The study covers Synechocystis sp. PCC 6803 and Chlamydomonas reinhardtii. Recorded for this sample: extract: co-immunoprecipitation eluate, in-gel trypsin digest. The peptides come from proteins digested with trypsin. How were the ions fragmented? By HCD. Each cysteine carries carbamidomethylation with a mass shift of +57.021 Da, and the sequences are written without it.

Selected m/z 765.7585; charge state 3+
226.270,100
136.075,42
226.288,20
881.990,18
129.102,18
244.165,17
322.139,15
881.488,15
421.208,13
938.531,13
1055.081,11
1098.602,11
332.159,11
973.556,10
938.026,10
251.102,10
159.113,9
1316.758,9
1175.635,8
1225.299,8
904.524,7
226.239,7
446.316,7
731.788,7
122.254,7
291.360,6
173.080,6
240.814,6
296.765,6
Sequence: VSYAITTDKLDALYQQLKPK [good]
Modifications: none
Molecular formula: C105H171N25O32
Precursor mass error: +0.6 ppm
Matched intensity: 54%
Bonds covered: 8 of 19
Taxon: Chlamydomonas reinhardtii
Neutral mass: 2294.254 Da
Residues the ladder does not order: T6-K9, L10-L13, Y14-K18, P19-K20
Marked peaks:
- y1-18, 129.102
- Y immonium, 136.075
- a2, 159.113
- y2, 244.165
- internal-SYA, 322.139
- b3-18, 332.159
- b4, 421.208
- y15^2, 881.488
- y15^2 13C, 881.990
- y7, 904.524
- y16^2, 938.026
- y16^2 13C, 938.531
- y17^2, 973.556
- y18^2, 1055.081
- y19^2, 1098.602
- y11, 1316.758